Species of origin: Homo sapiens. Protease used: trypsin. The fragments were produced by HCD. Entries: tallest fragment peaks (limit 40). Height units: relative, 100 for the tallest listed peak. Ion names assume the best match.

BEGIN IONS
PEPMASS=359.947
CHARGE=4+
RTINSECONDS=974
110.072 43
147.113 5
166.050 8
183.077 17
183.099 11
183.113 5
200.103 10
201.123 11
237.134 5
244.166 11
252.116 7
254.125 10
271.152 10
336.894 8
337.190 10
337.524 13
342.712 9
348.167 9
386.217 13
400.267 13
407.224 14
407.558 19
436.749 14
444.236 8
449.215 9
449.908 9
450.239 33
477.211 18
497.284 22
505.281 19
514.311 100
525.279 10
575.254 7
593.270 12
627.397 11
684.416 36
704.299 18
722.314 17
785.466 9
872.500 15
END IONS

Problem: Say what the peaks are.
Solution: immonium H 110.07, y1 147.11, b2-NH3 183.08, b2 200.10, internal VH 237.13, y2 244.17, internal NR 271.15, y9+++ 337.19, y9+++ iso1 337.52, y6++ 342.71, y3 400.27, y8++ 436.75, y4-NH3 497.28, y9++ 505.28, y4 514.31, y5 627.40, y6 684.42, y7 785.47, y8 872.50

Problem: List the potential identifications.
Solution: AQEVHSTGINRPK, 0.99